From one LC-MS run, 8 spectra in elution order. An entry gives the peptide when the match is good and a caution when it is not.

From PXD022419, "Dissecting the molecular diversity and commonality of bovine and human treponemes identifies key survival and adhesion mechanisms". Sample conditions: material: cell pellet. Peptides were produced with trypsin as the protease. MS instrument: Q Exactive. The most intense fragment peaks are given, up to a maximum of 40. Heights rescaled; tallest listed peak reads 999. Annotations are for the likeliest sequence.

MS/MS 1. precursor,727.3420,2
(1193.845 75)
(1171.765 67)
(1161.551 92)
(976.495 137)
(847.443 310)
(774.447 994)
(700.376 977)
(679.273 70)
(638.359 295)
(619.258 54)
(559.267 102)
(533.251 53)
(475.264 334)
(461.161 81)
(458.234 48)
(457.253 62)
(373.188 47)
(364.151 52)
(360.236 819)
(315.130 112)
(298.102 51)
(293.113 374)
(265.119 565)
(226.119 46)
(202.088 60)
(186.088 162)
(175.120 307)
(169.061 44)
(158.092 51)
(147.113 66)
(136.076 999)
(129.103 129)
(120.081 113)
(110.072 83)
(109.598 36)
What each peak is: y(1) +R (175.120), y(3) +GK (360.236), y(4) +N[Deamidated] (475.264), y(6) +PQ (700.376), y(7) +F (847.443), y(8) +E (976.495), b(2) +YE (293.113), b(3) +A (364.151), y(1)-NH3 (158.092), y(4)-H2O (457.253), y(4)-NH3 (458.234), a(2) (265.119), internal AN (186.088), internal PQ (226.119), internal EAN (315.130), internal FPQ (373.188), imm F (120.081), imm Y (136.076)
ID: YEANEFPQN[Deamidated]GKR - 0.99
Modified residues: deamidation on N9 | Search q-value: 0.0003

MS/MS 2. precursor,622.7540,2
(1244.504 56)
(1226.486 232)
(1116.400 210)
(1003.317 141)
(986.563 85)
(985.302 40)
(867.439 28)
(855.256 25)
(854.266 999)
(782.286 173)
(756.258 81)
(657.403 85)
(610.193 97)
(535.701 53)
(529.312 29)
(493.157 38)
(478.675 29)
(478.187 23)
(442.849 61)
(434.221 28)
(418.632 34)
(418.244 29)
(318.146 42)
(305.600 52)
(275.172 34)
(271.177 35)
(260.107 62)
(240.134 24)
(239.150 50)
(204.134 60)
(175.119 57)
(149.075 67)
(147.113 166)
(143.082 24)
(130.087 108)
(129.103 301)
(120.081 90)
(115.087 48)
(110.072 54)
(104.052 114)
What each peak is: y(1) +K (147.113), b(2) +AA (143.082), b(5) +E[Cation:Ca]YH (610.193), b(5)²⁺ (305.600), b(7) +ED (854.266), b(8) +M (985.302), b(8)²⁺ (493.157), y(1)-H2O (129.103), y(1)-NH3 (130.087), b(7)-H2O²⁺ (418.632), a(2) (115.087), precursor (1244.504), imm M (104.052), imm H (110.072)
ID: AAEYHEDMIK plus a calcium ion in place of two protons (+37.947 Da), site not determined - 0.90

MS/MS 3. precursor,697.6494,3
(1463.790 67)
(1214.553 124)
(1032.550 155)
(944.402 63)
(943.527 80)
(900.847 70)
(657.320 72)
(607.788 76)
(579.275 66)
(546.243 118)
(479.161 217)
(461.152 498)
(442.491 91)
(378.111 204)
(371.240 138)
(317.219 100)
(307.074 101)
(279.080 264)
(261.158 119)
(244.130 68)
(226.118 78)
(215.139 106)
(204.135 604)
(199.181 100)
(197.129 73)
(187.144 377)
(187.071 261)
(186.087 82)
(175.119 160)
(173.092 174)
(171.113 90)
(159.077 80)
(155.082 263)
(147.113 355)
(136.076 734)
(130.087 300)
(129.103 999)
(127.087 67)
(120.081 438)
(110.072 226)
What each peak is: y(1) +K (147.113), y(2) +G (204.135), y(3) +L (317.219), y(11)²⁺ (579.275), y(12) +G (1214.553), y(12)²⁺ (607.788), y(13)²⁺ +V (657.320), b(2) +C[Pyro-carbamidomethyl]Y (307.074), b(3) +A (378.111), b(4) +T (479.161), b(18)²⁺ (944.402), y(1)-H2O (129.103), y(1)-NH3 (130.087), b(4)-H2O (461.152), a(2) (279.080), internal AT-H2O (155.082), internal GE-CO (159.077), internal IG (171.113), internal AT (173.092), internal GE (187.071), internal TI-CO (187.144), internal TI-H2O (197.129), internal TI (215.139), imm H (110.072), imm Y (136.076)
ID: C[Pyro-carbamidomethyl]YATIGEVGNGDHMNTALGK - 0.40

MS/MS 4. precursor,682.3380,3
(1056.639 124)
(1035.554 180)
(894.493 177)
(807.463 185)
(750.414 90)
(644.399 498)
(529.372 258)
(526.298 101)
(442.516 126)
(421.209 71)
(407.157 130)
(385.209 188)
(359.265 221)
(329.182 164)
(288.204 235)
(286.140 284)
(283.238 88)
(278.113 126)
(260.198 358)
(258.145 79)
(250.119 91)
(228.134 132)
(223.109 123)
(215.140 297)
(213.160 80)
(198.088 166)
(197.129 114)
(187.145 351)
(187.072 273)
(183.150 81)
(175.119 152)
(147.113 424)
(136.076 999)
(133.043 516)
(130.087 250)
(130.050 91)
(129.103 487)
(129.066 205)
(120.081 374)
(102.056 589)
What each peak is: y(1) +K (147.113), y(2) +L (260.198), y(3) +V (359.265), y(5) +GI (529.372), y(6) +N[Deamidated] (644.399), y(7) +Y (807.463), y(8) +S (894.493), b(2) +LT (215.140), y(1)-H2O (129.103), y(1)-NH3 (130.087), b(2)-H2O (197.129), a(2) (187.145), internal AG (129.066), internal GE (187.072), internal IV (213.160), internal IN (228.134), internal NY-CO (250.119), internal NY (278.113), internal N[Deamidated]GI (286.140), internal TIN (329.182), internal N[Deamidated]GIV (385.209), internal NYE (407.157), imm E (102.056), imm C(cam) (133.043), imm Y (136.076)
ID: LTINYEAGEC[Carbamidomethyl]SYN[Deamidated]GIVLK - 0.90
Modified residues: carbamidomethylation on C10 and deamidation on N13 | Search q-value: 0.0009

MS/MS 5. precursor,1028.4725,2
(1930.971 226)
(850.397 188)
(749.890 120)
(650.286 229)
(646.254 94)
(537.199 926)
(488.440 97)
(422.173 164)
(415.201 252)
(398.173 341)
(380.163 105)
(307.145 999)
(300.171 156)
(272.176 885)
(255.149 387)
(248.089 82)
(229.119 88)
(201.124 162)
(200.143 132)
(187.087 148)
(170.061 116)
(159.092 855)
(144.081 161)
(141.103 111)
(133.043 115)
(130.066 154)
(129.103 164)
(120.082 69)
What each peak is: y(2) +C[Carbamidomethyl]K (307.145), y(3) +D (422.173), y(4) +N[Deamidated] (537.199), y(5) +L (650.286), y(7) +SL (850.397), b(2) +WI (300.171), b(3) +D (415.201), y(1)-H2O (129.103), a(2) (272.176), internal LS (201.124), internal ID (229.119), imm C(cam) (133.043), imm W (159.092)
ID: WIDLSEGNYGASLLN[Deamidated]DC[Carbamidomethyl]K - 0.90
Modified residues: deamidation on N15 and carbamidomethylation on C17 | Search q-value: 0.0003

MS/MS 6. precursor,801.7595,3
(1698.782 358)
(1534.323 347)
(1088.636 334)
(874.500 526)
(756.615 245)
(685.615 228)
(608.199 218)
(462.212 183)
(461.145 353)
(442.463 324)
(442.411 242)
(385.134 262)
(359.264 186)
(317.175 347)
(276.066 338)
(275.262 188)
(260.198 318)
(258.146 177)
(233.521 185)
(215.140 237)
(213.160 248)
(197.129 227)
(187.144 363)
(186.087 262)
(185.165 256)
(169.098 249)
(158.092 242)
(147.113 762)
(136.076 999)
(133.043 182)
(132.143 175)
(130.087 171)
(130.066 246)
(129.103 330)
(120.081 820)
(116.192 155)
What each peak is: y(1) +K (147.113), y(2) +L (260.198), y(3) +V (359.264), y(9) (874.500), y(11) +TL (1088.636), b(2) +NA (186.087), b(4) +C[Carbamidomethyl]D (461.145), y(1)-H2O (129.103), y(1)-NH3 (130.087), a(2) (158.092), internal TGV (258.146), imm C(cam) (133.043)
ID: NAC[Carbamidomethyl]DILTNGEIITLNGSTGVVLK as its M+1 isotope - 0.55; or NAC[Carbamidomethyl]DILTN[Deamidated]GEIITLNGSTGVVLK - 0.35

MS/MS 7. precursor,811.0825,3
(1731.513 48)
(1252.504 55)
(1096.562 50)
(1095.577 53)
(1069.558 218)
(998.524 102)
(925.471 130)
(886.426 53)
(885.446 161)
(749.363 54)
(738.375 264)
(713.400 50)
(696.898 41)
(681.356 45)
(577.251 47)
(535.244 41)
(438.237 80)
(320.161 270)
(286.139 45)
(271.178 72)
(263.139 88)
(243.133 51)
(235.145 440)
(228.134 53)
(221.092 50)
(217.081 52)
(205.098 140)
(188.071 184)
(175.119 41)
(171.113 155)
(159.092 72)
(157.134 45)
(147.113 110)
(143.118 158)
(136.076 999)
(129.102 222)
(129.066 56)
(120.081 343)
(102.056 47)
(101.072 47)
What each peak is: y(1) +K (147.113), y(4) +FSG (438.237), y(6) +KD (681.356), y(7) +G (738.375), y(8) +F (885.446), y(9) +I (998.524), y(10) +A (1069.558), b(2) +VY (263.139), b(3) +G (320.161), y(1)-H2O (129.102), y(5)-H2O (535.244), a(2) (235.145), internal GA-CO (101.072), internal GA (129.066), internal GI-CO (143.118), internal GI (171.113), internal FG (205.098), internal DT (217.081), internal YG (221.092), internal EI (243.133), internal GID (286.139), imm E (102.056), imm F (120.081), imm Y (136.076)
ID: VYGAGIDTLDNEIAIFGKDFSGK as its M+1 isotope - 0.90
Modified residues: none | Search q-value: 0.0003

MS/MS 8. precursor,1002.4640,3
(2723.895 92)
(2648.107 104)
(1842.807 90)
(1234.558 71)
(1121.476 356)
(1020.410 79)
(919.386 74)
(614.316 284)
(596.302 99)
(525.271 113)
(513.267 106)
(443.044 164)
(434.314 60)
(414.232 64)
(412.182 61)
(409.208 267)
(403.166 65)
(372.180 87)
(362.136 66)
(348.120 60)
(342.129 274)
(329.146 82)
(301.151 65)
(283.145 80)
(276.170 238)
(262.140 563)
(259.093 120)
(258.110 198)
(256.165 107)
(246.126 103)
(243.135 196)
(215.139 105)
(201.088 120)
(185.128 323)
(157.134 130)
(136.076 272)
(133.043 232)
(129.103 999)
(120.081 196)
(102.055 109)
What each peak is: y(2) +KD (262.140), y(3) +F (409.208), y(7) (919.386), y(9) +TT (1121.476), y(10) +L (1234.558), b(2) +AL (185.128), b(3) +A (256.165), b(6) +EGA (513.267), b(7) +T (614.316), b(7)-H2O (596.302), a(2) (157.134), internal AE (201.088), internal LT (215.139), internal IE (243.135), internal AEG (258.110), internal EE (259.093), internal FK (276.170), internal AEGA (329.146), internal PED (342.129), internal TMD (348.120), internal C[Carbamidomethyl]IE (403.166), imm E (102.055), imm F (120.081), imm C(cam) (133.043), imm Y (136.076)
ID: ALAEGATPEDTAC[Carbamidomethyl]IEELLTTMDTYFKD - 0.90
Modified residues: carbamidomethylation on C13 | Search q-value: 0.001